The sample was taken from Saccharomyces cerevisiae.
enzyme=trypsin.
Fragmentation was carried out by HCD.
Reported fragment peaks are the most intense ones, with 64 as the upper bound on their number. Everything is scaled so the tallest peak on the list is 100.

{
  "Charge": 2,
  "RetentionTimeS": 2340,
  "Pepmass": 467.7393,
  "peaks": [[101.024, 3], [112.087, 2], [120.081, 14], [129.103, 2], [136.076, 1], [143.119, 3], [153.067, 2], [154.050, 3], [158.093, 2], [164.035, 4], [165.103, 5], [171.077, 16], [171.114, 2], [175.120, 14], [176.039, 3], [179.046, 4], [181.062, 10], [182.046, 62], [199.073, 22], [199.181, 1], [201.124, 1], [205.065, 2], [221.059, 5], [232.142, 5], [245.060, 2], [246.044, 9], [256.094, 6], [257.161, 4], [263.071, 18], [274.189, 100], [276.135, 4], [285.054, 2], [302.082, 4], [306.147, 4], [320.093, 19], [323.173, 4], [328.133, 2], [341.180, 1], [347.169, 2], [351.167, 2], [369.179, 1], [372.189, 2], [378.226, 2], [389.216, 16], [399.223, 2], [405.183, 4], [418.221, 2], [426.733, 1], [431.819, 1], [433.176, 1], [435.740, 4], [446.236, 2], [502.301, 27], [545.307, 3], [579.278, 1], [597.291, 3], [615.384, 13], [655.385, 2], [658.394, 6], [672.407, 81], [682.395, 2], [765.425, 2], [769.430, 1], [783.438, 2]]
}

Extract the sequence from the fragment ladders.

With a charge of 2+, the precursor at m/z 467.7393 amounts to 933.464 Da as a neutral molecule.

The y series is read from the C-terminus and starts from water plus a proton (19.018):
y1 175.120: +156.102 = R
y2 274.189: +99.069 = V
y3 389.216: +115.027 = D
y4 502.301: +113.085 = L/I
y5 615.384: +113.083 = L/I
y6 672.407: +57.023 = G
Beyond the last y ion, up to the whole peptide (MH+): 262.06 = tentatively D + M(+15.99), or M + M, order unknown

The b series goes from the N-terminus, and its starting value is a proton (1.007):
b2 263.071: +262.064 = tentatively D + M(+15.99), or M + M, order unknown
b3 320.093: +57.022 = G
b4 433.176: +113.083 = L/I

Together the steps give <gap 262.064>GLLDVR, with each open stretch written as its mass. Read L as L or I.

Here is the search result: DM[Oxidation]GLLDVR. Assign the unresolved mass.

DM[Oxidation] accounts for the 262.064 gap (calc. 262.062).
The whole peptide comes to 933.459 Da, against 933.464 measured.

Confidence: 0.99
Interpreted peaks: 112.087 is immonium R-NH3 | 143.119 is int. GL-CO | 158.093 is y_1-NH3+ | 171.114 is int. GL | 175.120 is y_1+ | 199.073 is b_2-CH4SO+ | 205.065 is int. M[Oxidation]G | 245.060 is b_2-H2O+ | 256.094 is b_3-CH4SO+ | 257.161 is y_2-NH3+ | 263.071 is b_2+ | 274.189 is y_2+ | 302.082 is b_3-H2O+ | 320.093 is b_3+ | 369.179 is b_4-CH4SO+ | 372.189 is y_3-NH3+ | 389.216 is y_3+ | 399.223 is int. GLLD | 405.183 is a_4+ | 433.176 is b_4+ | 435.740 is prec-CH4SO++ | 502.301 is y_4+ | 597.291 is b_6-CH4SO+ | 615.384 is y_5+ | 655.385 is y_6-NH3+ | 672.407 is y_6+